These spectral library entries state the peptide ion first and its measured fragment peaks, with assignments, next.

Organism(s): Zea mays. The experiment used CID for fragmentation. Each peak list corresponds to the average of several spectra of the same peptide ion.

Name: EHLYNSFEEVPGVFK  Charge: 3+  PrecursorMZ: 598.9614
370.214 205
380.187 154 b3
450.267 87 y4
543.248 126 b4
547.315 999 y5
593.314 155
646.382 242 y6
657.290 219 b5
692.379 183
726.309 315 b6-H2O
739.424 809
744.321 540 b6
763.414 270
775.424 361 y7
873.378 102 b7-H2O
886.458 121 y8-H2O
891.391 169 b7
892.454 525
904.467 386 y8
907.513 186
1020.430 104 b8
1060.544 147
1149.473 137 b9
Certainty: 0.98

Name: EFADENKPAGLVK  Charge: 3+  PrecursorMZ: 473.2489
226.114 109 internal PAG
231.108 256
246.176 67 y2
259.103 71 b2-H2O
311.202 98
316.107 46 internal ADE
330.139 63 b3-H2O
337.144 73
339.196 158 internal PAGL
399.159 65
410.268 54
413.754 81 y8²⁺
416.280 125 y4
438.263 118 internal PAGLV
445.165 63 b4-H2O
467.290 56
469.270 139 y9-H2O²⁺
470.182 62
478.275 101 y9²⁺
487.315 152 y5
526.783 48 y10-H2O²⁺
527.276 88 y10-NH3²⁺
535.788 361 y10²⁺
541.217 68
562.300 59 y11-H2O²⁺
562.796 89 y11-NH3²⁺
566.357 66
571.306 398 y11²⁺
581.329 46
584.368 999 y6
692.363 57
712.316 66
712.462 178 y7
783.352 69
825.400 84
826.502 136 y8
879.412 45
896.436 100
924.467 58
955.544 49 y9
Certainty: 0.99

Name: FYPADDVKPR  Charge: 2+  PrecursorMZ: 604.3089
272.166 46 y2
283.138 183 a2
284.118 32 internal PAD
311.133 49 b2
399.144 72 internal PADD
400.259 55 y3
400.710 42 y7²⁺
440.230 27 y8-H2O²⁺
449.235 731 y8²⁺
470.217 26
498.211 37 internal PADDV
499.327 134 y4
530.766 93 y9²⁺
614.352 151 y5
712.352 23 y6-NH3
729.378 318 y6
782.401 17 y7-H2O
783.391 22 y7-NH3
800.414 374 y7
810.399 19
879.458 19 y8-H2O
880.442 40 y8-NH3
897.465 999 y8
1060.530 19 y9
Certainty: 0.99

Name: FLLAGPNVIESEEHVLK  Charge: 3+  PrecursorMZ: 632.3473
233.160 353 a2
261.155 271 b2
311.165 102 internal PNV
340.191 158
368.186 163 internal GPNV
374.236 162 b3
411.228 122
422.198 121
439.222 194
496.315 170 y4
507.284 118
524.312 116
535.280 136
536.296 247
553.306 126
625.357 151 y5
697.359 452 y12²⁺
698.854 129
711.284 166
713.387 241 b7
717.358 113 y13-NH3²⁺
725.298 109
725.870 611 y13²⁺
752.877 106 y14-NH3²⁺
754.397 168 y6
761.388 491 y14²⁺
769.401 145
777.440 450
812.455 215 b8
817.930 559 y15²⁺
841.429 580 y7
908.479 400
911.483 231
937.449 112
952.462 159 y8-H2O
970.472 999 y8
1024.564 143
1037.519 640
1083.554 747 y9
1182.622 133 y10
Certainty: 0.99